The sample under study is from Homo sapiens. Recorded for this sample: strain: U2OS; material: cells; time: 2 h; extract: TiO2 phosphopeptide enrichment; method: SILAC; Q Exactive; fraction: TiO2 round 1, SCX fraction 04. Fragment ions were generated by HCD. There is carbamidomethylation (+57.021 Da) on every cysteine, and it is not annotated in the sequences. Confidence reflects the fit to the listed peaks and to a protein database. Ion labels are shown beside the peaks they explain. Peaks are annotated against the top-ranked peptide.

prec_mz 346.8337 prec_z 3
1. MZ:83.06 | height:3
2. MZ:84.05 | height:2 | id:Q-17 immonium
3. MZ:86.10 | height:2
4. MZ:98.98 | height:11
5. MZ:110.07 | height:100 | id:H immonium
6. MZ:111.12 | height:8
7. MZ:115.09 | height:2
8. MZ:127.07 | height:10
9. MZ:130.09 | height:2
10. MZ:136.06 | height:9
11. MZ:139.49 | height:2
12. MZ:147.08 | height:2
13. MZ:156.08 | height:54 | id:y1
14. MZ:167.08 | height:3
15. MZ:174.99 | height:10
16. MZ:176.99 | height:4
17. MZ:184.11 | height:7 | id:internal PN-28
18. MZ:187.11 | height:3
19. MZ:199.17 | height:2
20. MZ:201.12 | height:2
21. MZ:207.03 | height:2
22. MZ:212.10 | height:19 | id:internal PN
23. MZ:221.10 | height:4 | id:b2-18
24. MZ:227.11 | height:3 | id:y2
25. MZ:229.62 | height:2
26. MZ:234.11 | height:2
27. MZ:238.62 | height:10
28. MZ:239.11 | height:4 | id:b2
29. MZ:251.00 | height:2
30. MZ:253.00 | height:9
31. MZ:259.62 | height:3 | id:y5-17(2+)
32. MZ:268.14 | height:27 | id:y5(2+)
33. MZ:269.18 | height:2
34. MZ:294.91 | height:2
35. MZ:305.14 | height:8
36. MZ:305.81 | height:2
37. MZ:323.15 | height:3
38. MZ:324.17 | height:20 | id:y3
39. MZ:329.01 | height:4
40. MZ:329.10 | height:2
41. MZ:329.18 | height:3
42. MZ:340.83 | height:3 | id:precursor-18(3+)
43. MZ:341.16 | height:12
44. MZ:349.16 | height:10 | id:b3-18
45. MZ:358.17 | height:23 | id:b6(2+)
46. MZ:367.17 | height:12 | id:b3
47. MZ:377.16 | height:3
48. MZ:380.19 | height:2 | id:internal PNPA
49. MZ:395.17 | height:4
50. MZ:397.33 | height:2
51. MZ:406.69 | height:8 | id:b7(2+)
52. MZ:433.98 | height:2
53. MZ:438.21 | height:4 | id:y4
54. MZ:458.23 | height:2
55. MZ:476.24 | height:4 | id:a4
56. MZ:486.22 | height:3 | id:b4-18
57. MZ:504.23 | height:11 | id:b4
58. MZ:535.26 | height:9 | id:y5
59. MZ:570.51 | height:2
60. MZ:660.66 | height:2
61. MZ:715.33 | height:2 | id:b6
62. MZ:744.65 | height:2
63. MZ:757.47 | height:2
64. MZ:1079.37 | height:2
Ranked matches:
1. HTQHPNPAH, probability 0.99
Mods: none; Molecular formula: C44H63N17O13; Matched intensity: 67%; Observed mass: 1037.479 Da